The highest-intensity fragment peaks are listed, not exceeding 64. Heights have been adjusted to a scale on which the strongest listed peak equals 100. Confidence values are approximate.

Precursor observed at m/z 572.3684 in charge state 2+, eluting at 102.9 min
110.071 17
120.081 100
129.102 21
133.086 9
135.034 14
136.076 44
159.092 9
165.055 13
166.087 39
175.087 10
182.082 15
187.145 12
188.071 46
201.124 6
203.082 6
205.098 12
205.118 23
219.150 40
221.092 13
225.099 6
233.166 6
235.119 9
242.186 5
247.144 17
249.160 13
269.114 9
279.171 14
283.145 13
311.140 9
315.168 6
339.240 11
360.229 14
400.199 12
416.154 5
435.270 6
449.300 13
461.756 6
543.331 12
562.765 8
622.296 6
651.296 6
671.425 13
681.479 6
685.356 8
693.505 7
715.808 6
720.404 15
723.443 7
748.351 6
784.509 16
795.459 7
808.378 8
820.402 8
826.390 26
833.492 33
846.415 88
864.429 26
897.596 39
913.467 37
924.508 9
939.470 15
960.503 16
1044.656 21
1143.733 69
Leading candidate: VFLLKPLKW
P(correct): 99%
Next best: none
Calculated monoisotopic mass: 1142.7216 Da | Mass error: +0.6 ppm | Explained intensity: 34% | Cleavages seen: 6 of 8 | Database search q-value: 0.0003 | Source protein: Charged multivesicular body protein 7 (CHMP7, Q8WUX9) | Stretches of unproven order: P6-K8
Marked peaks:
110.071 17 unknown
120.081 100 F immonium
129.102 21 unknown
133.086 9 unknown
135.034 14 unknown
136.076 44 unknown
159.092 9 W immonium
165.055 13 unknown
166.087 39 unknown
175.087 10 unknown
182.082 15 unknown
187.145 12 unknown
188.071 46 unknown
201.124 6 unknown
203.082 6 unknown
205.098 12 y1
205.118 23 unknown
219.150 40 a2
221.092 13 unknown
225.099 6 unknown
233.166 6 unknown
235.119 9 unknown
242.186 5 unknown
247.144 17 b2
249.160 13 unknown
269.114 9 unknown
279.171 14 unknown
283.145 13 unknown
311.140 9 unknown
315.168 6 unknown
339.240 11 int. LKP
360.229 14 b3
400.199 12 unknown
416.154 5 unknown
435.270 6 unknown
449.300 13 y7^2
461.756 6 unknown
543.331 12 y4
562.765 8 unknown
622.296 6 unknown
651.296 6 unknown
671.425 13 y5
681.479 6 unknown
685.356 8 unknown
693.505 7 unknown
715.808 6 unknown
720.404 15 unknown
723.443 7 unknown
748.351 6 unknown
784.509 16 y6
795.459 7 unknown
808.378 8 unknown
820.402 8 unknown
826.390 26 unknown
833.492 33 unknown
846.415 88 unknown
864.429 26 unknown
897.596 39 y7
913.467 37 unknown
924.508 9 unknown
939.470 15 unknown
960.503 16 unknown
1044.656 21 y8
1143.733 69 prec

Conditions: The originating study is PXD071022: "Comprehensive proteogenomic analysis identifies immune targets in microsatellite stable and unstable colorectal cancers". Derived from Homo sapiens. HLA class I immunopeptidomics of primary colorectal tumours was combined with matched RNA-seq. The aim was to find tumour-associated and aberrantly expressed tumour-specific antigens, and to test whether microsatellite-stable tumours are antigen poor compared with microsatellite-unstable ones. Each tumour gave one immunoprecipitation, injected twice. Recorded for this sample: material: primary tumor tissue (colon); clinical group: colorectal adenocarcinoma; extract: HLA class I peptides (W6/32 immunoprecipitation). The peptides were analyzed without enzymatic digestion. Acquisition instrument: Orbitrap Ascend.